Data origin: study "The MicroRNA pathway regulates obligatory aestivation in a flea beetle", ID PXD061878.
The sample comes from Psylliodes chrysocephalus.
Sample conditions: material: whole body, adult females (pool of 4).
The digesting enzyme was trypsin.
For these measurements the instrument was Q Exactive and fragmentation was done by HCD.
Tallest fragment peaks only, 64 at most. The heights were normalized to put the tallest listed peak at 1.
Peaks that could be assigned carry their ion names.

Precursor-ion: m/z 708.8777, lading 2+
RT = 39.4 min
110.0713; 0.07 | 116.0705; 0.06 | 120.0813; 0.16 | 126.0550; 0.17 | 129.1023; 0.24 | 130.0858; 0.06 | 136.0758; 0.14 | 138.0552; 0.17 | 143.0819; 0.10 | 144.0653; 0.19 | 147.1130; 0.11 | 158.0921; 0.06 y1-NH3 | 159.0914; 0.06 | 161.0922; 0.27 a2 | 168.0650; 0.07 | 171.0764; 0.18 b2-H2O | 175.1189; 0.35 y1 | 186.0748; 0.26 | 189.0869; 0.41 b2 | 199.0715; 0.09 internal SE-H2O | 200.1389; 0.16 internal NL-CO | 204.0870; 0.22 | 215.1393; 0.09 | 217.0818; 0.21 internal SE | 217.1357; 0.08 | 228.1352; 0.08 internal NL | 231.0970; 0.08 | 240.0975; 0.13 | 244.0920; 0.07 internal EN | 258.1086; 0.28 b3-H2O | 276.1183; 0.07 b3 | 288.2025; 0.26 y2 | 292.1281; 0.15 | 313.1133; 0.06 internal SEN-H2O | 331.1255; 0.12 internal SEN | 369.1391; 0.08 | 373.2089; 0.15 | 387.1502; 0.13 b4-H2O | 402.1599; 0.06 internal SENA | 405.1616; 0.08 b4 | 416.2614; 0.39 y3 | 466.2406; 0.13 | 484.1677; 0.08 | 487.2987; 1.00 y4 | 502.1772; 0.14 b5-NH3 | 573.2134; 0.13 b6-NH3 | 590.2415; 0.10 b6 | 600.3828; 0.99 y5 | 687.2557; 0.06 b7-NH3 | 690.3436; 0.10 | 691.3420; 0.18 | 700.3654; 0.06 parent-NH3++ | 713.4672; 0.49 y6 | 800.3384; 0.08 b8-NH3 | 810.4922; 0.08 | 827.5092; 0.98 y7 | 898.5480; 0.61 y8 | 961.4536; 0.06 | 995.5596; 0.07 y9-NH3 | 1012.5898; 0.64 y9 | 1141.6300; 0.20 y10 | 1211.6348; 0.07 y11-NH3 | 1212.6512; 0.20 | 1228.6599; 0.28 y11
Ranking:
  TSSENANLLAQLR, probability 99%
Molecular formula: C58H101N19O22
Theoretical neutral mass: 1415.7369 Da
Error: +2.8 ppm
Explained intensity: 71%
Bonds covered: 11 of 12
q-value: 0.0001
Protein match: C-type lectin domain-containing protein (PSYICH_LOCUS6975, A0A9P0CPE6)
Location: 67-79
Taxon: Psylliodes chrysocephalus
Precursor neutral mass: 1415.741 Da
Order not shown by the fragments: T1-S2